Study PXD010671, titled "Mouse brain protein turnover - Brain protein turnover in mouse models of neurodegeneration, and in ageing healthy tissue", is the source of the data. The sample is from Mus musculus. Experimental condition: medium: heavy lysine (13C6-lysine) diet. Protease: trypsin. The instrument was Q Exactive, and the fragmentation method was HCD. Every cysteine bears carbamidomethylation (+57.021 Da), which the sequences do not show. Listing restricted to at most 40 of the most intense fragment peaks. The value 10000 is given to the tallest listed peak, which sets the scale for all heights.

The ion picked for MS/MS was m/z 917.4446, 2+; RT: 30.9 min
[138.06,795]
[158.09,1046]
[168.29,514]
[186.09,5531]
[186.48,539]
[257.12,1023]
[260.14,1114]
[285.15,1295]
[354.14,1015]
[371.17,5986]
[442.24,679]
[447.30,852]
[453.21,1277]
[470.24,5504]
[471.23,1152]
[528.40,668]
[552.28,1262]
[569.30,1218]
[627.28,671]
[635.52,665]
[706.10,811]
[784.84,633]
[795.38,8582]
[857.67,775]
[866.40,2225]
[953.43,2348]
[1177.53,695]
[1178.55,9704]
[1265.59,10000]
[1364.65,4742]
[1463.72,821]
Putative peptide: NAGQVVSPQSAPACAENK[+6.0201] (prob. 99%)
Intensity explained: 88% | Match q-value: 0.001 | From protein: Sodium-driven chloride bicarbonate exchanger (Slc4a10, Q5DTL9) | Position in protein: 255-272 | Observed mass: 1832.875 Da | Order not fixed by the main ion series: N1-A2, G3-Q4, P8-Q9, P12-A13, C14-K18
What each peak is: a2+ = 158.09, b2+ = 186.09, internal-AGQ = 257.12, internal-GQV = 285.15, b4-NH3+ = 354.14, b4+ = 371.17, a5+ = 442.24, b5-NH3+ = 453.21, b5+ = 470.24, b6-NH3+ = 552.28, b6+ = 569.30, y5+ = 627.28, y7+ = 795.38, y8+ = 866.40, y9+ = 953.43, y11+ = 1178.55, y12+ = 1265.59, y13+ = 1364.65, y14+ = 1463.72